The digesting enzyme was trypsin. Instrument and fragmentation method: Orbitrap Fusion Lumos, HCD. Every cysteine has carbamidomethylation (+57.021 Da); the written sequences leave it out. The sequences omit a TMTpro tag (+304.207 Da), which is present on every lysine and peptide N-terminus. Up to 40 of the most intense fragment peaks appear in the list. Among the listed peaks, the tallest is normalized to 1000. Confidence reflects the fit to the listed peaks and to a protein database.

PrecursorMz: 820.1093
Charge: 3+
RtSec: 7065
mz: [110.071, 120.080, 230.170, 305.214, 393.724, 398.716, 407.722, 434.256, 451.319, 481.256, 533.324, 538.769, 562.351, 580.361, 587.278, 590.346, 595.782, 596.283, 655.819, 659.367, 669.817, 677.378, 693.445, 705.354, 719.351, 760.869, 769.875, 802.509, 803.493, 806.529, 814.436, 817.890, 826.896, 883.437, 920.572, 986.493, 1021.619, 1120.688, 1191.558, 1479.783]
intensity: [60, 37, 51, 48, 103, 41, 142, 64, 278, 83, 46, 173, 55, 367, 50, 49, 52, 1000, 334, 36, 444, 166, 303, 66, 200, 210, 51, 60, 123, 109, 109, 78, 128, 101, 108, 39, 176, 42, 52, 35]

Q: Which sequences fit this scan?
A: EVGSHFDDFVTNLIEK (very strong)

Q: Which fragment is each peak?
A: 451.32 y1 | 580.36 y2 | 693.45 y3 | 806.53 y4 | 920.57 y5 | 1021.62 y6 | 1120.69 y7 | 434.26 b1 | 533.32 b2 | 590.35 b3 | 677.38 b4 | 814.44 b5 | 407.72 b5 2+ | 481.26 b6 2+ | 538.77 b7 2+ | 1191.56 b8 | 596.28 b8 2+ | 669.82 b9 2+ | 719.35 b10 2+ | 769.88 b11 2+ | 826.90 b12 2+ | 883.44 b13 2+ | 659.37 b4-H2O | 398.72 b5-H2O 2+ | 587.28 b8-H2O 2+ | 760.87 b11-H2O 2+ | 817.89 b12-H2O 2+ | 562.35 a3 | 110.07 Imm-H | 120.08 Imm-F | 305.21 intact tag

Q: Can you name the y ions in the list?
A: y1, y2, y3, y4, y5, y6 and y7.

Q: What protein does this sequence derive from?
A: Sterol O-acyltransferase 1 (SOAT1, P35610), residues 68 to 83.

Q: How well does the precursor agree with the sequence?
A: Against the calculated m/z of 820.1085, the error is +1.0 ppm.